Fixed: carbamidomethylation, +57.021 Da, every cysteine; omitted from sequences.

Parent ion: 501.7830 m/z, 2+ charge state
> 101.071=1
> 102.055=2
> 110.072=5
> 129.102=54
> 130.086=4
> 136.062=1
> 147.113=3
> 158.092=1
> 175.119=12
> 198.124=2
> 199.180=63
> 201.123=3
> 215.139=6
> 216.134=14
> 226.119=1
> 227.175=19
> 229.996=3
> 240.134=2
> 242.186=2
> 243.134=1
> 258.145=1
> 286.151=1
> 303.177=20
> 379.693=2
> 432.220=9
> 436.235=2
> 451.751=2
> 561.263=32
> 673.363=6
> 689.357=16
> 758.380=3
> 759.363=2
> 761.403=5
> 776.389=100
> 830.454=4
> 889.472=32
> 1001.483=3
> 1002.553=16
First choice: ILSKEEQR
How sure: 99%
Competing matches: none close
Mods: none
Calculated mass: 1001.5506 Da
Mass error: +0.9 ppm
Matched intensity: 78%
Taxon: Mus musculus
Observed mass: 1001.551 Da
Peak identities:
* 101.071 = Q immonium
* 102.055 = E immonium
* 158.092 = y1-NH3
* 175.119 = y1
* 198.124 = internal SK-H2O
* 199.180 = a2
* 201.123 = internal LS
* 216.134 = internal SK
* 227.175 = b2
* 240.134 = internal KE-H2O
* 258.145 = internal KE
* 286.151 = y2-NH3
* 303.177 = y2
* 379.693 = y6-H2O^2+
* 432.220 = y3
* 436.235 = y7-H2O^2+
* 561.263 = y4
* 689.357 = y5
* 758.380 = y6-H2O
* 759.363 = y6-NH3
* 776.389 = y6
* 889.472 = y7
* 1002.553 = precursor

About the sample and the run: The sample derives from Mus musculus. The sample was digested using trypsin. Recorded on Q Exactive HF. Note that fragments of known charge are reported as if singly charged.